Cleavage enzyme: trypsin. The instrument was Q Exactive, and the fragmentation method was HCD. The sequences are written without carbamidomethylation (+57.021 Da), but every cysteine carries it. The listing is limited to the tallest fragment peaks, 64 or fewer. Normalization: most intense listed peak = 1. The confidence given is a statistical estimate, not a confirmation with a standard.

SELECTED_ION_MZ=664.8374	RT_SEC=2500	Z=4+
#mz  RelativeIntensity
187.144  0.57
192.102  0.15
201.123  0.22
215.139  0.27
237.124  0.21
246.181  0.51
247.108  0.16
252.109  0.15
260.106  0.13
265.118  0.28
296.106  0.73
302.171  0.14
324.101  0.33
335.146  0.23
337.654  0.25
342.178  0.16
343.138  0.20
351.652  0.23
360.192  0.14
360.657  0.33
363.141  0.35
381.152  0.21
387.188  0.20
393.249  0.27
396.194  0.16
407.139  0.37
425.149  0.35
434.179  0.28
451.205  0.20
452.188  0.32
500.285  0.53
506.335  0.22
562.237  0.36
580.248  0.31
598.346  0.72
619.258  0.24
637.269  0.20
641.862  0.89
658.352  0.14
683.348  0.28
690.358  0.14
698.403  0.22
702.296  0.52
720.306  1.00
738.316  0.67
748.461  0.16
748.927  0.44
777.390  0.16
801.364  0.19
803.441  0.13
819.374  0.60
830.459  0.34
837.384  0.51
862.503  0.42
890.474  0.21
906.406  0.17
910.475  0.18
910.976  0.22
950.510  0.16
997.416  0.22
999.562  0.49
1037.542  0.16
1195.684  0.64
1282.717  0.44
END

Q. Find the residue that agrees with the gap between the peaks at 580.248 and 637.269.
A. The residue mass of glycine (G) is 57.021, which matches the gap of 57.021.

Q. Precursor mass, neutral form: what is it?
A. Evaluating 4 × (m/z − 1.00728) gives 2655.320 Da.

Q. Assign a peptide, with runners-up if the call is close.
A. EGGHAQGTVCYTISPVHNLELFVK (confidence 0.99)

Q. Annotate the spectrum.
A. 187.14 is internal-TI-CO, 201.12 is internal-TV, 215.14 is internal-TI, 237.12 is internal-YT-CO, 246.18 is y2, 247.11 is internal-YT-H2O, 252.11 is internal-HN, 260.11 is internal-VC, 265.12 is internal-YT, 296.11 is internal-CY-CO, 302.17 is internal-TIS, 324.10 is internal-CY, 360.66 is b8-H2O²⁺, 363.14 is b4-H2O, 381.15 is b4, 393.25 is y3, 407.14 is internal-CYT-H2O, 425.15 is internal-CYT, 434.18 is b5-H2O, 452.19 is b5, 500.29 is y8²⁺, 506.34 is y4, 562.24 is b6-H2O, 580.25 is b6, 598.35 is y10²⁺, 619.26 is b7-H2O, 637.27 is b7, 641.86 is y11²⁺, 690.36 is internal-PVHNLE, 698.40 is y12²⁺, 720.31 is b8-H2O, 738.32 is b8, 748.46 is y6, 748.93 is y13²⁺, 819.37 is b9-H2O, 830.46 is y14²⁺, 837.38 is b9, 862.50 is y7, 910.48 is y15²⁺, 910.98 is y15²⁺ 13C, 997.42 is b10, 999.56 is y8, 1195.68 is y10, 1282.72 is y11

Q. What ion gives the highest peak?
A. The signal at m/z 720.306 is annotated b8-H2O: the first 8 residues (EGGHAQGT), charge 1+ after loss of water.